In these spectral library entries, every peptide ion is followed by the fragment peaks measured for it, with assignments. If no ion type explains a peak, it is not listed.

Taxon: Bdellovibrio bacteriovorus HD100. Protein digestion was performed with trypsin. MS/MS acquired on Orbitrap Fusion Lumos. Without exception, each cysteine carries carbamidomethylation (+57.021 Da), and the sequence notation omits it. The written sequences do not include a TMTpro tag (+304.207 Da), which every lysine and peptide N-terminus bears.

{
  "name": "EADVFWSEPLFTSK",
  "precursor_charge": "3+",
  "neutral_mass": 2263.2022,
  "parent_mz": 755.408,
  "ms2": [[120.08, 31, "F immonium"], [159.09, 37, "W immonium"], [451.32, 75, "y1"], [538.35, 65, "y2"], [620.32, 61, "b3"], [639.40, 100, "y3"], [719.39, 56, "b4"], [786.47, 49, "y4"], [866.46, 98, "b5"], [996.60, 58, "y6"], [1268.62, 32, "b8"]]
}
Match confidence: very high

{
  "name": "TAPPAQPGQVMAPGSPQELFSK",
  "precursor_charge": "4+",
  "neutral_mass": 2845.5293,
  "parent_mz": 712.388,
  "ms2": [[120.08, 11, "F immonium"], [226.12, 10, "internal QP"], [242.11, 10, "internal PGS"], [283.14, 48, "internal QPG"], [305.22, 8, "cleaved tag"], [355.16, 16, "internal PQE"], [382.21, 19, "internal PGQV"], [394.21, 27, "internal PPAQ"], [406.26, 16, "b1"], [451.32, 45, "y1"], [468.24, 8, "internal PQEL"], [477.30, 89, "b2"], [513.25, 8, "internal PGQVM"], [538.35, 78, "y2"], [584.29, 18, "internal PGQVMA"], [596.27, 13, "internal PGSPQE"], [685.42, 63, "y3"], [697.38, 14, "y10^2"], [697.88, 17, "y10^2 M+1"], [742.44, 40, "b5"], [798.51, 16, "y4"], [842.51, 8, "a6"], [870.50, 100, "b6"], [927.55, 12, "y5"], [1152.66, 8, "y7"]]
}
Match confidence: very high

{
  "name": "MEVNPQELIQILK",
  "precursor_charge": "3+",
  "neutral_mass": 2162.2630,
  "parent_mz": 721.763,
  "ms2": [[214.15, 2, "internal IQ-CO"], [226.12, 20, "internal PQ"], [242.15, 4, "internal IQ"], [305.21, 4, "cleaved tag"], [355.16, 36, "internal PQE"], [355.23, 3, "internal LIQ"], [436.25, 5, "b1"], [451.32, 38, "y1"], [468.24, 5, "internal PQEL"], [564.40, 47, "y2"], [565.30, 13, "b2"], [664.36, 19, "b3"], [677.49, 19, "y3"], [750.41, 4, "a4"], [761.38, 4, "b4-NH3"], [778.41, 100, "b4"], [787.53, 3, "y4-H2O"], [788.52, 9, "y4-NH3"], [805.54, 16, "y4"], [918.63, 5, "y5"], [1003.52, 4, "b6"], [1132.56, 8, "b7"], [1245.64, 4, "b8"]]
}
Match confidence: very high

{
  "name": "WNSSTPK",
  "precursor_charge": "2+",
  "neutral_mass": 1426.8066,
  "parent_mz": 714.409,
  "ms2": [[305.21, 14, "cleaved tag"], [451.32, 9, "y1"], [463.30, 15, "a1"], [491.29, 21, "b1"], [548.37, 100, "y2"], [605.33, 14, "b2"], [649.42, 16, "y3"], [664.37, 4, "a3"], [692.37, 12, "b3"], [705.40, 7, "p-H2O^2"], [705.90, 7, "p-NH3^2"], [736.45, 11, "y4"], [751.40, 8, "a4"], [761.39, 7, "b4-H2O"], [779.40, 22, "b4"], [823.48, 14, "y5"], [852.46, 9, "a5"], [862.43, 11, "b5-H2O"], [880.45, 41, "b5"], [937.52, 20, "y6"]]
}
Match confidence: very high